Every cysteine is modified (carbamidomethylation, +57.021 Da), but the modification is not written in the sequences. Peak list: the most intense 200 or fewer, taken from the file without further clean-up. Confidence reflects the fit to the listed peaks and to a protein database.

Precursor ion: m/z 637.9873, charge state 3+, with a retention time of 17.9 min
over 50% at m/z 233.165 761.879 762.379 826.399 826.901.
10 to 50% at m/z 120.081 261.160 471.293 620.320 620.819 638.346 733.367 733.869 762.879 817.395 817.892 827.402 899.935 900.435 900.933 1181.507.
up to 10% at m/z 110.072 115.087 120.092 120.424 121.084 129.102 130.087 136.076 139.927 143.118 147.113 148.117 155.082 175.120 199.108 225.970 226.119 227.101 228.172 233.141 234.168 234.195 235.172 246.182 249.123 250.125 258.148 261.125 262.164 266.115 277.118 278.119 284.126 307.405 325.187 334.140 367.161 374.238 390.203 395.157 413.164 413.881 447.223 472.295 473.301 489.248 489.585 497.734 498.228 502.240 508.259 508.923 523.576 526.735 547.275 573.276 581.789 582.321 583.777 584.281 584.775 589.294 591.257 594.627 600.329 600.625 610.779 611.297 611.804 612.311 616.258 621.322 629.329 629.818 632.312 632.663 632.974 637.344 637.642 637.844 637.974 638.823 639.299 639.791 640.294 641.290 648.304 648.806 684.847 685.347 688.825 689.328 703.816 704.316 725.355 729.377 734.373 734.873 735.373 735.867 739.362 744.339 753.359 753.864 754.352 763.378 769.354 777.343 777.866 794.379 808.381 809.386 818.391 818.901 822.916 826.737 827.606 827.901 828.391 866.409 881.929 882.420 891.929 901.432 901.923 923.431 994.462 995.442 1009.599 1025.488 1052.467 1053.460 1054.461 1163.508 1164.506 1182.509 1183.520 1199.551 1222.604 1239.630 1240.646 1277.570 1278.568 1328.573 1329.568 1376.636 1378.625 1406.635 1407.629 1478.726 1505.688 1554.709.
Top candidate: IFEGPEPQREEEPQVK - secure
Monoisotopic mass: 1910.9374 Da
Precursor mass error: +1.4 ppm
Bonds covered: 12 of 15
Observed mass: 1910.940 Da
Stretches of unproven order: P7-E10
Fragment annotation:
m/z 120.081: imm. F
m/z 121.084: imm. F iso1
m/z 129.102: y_1-H2O
m/z 130.087: y_1-NH3
m/z 147.113: y_1
m/z 148.117: y_1 iso1
m/z 155.082: int(GP)
m/z 199.108: int(PE-CO)
m/z 226.119: int(PQ)
m/z 227.101: int(PE)
m/z 228.172: y_2-H2O
m/z 233.165: a_2
m/z 234.168: a_2 iso1
m/z 235.172: a_2 iso2
m/z 246.182: y_2
m/z 249.123: int(FE-CO)
m/z 250.125: int(FE-CO) iso1
m/z 261.160: b_2
m/z 262.164: b_2 iso1
m/z 266.115: int(EGP-H2O)
m/z 277.118: int(FE)
m/z 278.119: int(FE) iso1
m/z 284.126: int(EGP)
m/z 325.187: int(PQV)
m/z 334.140: int(FEG)
m/z 374.238: y_3
m/z 390.203: b_3
m/z 413.164: int(EGPE)
m/z 447.223: b_4
m/z 471.293: y_4
m/z 472.295: y_4 iso1
m/z 473.301: y_4 iso2
m/z 582.321: y_5-H2O
m/z 583.777: b_10-NH3 2+
m/z 584.281: b_10-NH3 2+ iso1
m/z 600.329: y_5
m/z 611.804: y_10-NH3 2+
m/z 620.320: y_10 2+
m/z 620.819: y_10 2+ iso1
m/z 621.322: y_10 2+ iso2
m/z 632.312: p-NH3 3+
m/z 648.304: b_11-NH3 2+
m/z 648.806: b_11-NH3 2+ iso1
m/z 684.847: y_11 2+
m/z 685.347: y_11 2+ iso1
m/z 729.377: y_6
m/z 733.367: y_12 2+
m/z 733.869: y_12 2+ iso1
m/z 734.373: y_12 2+ iso2
m/z 734.873: y_12 2+ iso3
m/z 753.359: y_13-NH3 2+
m/z 753.864: y_13-NH3 2+ iso1
m/z 761.879: y_13 2+
m/z 762.379: y_13 2+ iso1
m/z 762.879: y_13 2+ iso2
m/z 763.378: y_13 2+ iso3
m/z 817.395: y_14-H2O 2+
m/z 817.892: y_14-H2O 2+ iso1
m/z 818.391: y_14-H2O 2+ iso2
m/z 826.399: y_14 2+
m/z 826.901: y_14 2+ iso1
m/z 827.402: y_14 2+ iso2
m/z 827.901: y_14 2+ iso3
m/z 899.935: y_15 2+
m/z 900.435: y_15 2+ iso1
m/z 900.933: y_15 2+ iso2
m/z 901.432: y_15 2+ iso3
m/z 1222.604: y_10-NH3
m/z 1239.630: y_10

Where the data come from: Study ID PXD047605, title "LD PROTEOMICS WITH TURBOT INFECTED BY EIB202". Species of origin: Scophthalmus maximus. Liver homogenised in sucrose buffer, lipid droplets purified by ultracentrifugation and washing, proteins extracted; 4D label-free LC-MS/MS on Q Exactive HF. Experimental condition: material: liver lipid droplets; time: 48 hours post-injection; treatment: PBS injection (control). Proteolysis: trypsin. Peptides were fragmented with HCD and the spectra were recorded on Q Exactive HF.